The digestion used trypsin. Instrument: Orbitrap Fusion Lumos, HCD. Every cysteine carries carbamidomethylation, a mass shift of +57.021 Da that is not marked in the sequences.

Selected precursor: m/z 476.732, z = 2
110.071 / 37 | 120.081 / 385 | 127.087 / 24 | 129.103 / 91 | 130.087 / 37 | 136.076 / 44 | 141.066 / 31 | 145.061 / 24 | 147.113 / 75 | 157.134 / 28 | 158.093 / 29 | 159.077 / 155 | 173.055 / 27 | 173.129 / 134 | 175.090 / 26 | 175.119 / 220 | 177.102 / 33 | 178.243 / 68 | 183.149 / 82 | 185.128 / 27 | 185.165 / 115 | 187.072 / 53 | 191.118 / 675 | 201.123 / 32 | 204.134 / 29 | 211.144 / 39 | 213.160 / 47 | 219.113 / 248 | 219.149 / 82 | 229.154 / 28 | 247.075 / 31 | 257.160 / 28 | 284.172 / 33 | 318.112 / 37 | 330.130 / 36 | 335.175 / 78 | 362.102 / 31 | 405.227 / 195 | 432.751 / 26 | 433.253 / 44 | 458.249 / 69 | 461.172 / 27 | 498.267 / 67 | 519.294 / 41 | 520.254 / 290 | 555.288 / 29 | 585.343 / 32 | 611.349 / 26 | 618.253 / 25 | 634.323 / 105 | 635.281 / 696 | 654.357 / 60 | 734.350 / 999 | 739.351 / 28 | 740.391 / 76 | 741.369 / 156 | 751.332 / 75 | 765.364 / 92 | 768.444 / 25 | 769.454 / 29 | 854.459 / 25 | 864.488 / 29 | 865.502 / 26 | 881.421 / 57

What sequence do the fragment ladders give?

Neutral precursor mass: 951.449 Da, from m/z 476.732 at charge 2+.

y series, C-terminal end first, starting from the mass of water plus a proton (19.018):
y1 175.119: +156.101 = R
y3 405.227: +230.108 = a gap that fits E + T, or M + V (order open)
y4 520.254: +115.027 = D
y5 635.281: +115.027 = D
y6 734.350: +99.069 = V
y7 881.421: +147.071 = F
From the last y ion up to MH+: 71.04 = A

What the steps support is AFVDD{230.108}R; they leave the rest open.

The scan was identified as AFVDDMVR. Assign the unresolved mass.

- MV: calculated 230.109, observed 230.108
The whole peptide comes to 951.448 Da, against 951.449 measured.

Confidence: 99%
Identified fragments: 175.119 = y1, 405.227 = y3, 520.254 = y4, 635.281 = y5, 734.350 = y6, 881.421 = y7, 219.113 = b2, 158.093 = y1-NH3, 257.160 = y2-NH3, 618.253 = y5-NH3, 191.118 = a2, 247.075 = internal-DM, 330.130 = internal-VDD, 362.102 = internal-DDM, 461.172 = internal-VDDM, 120.081 = imm. F
Likely interfering peptide: DAMDAIGMK, 2+, precursor 476.22. Ions: 147.113 = y1, 187.072 = b2, 318.112 = b3, 335.175 = y3, 519.294 = y5, 634.323 = y6, 765.364 = y7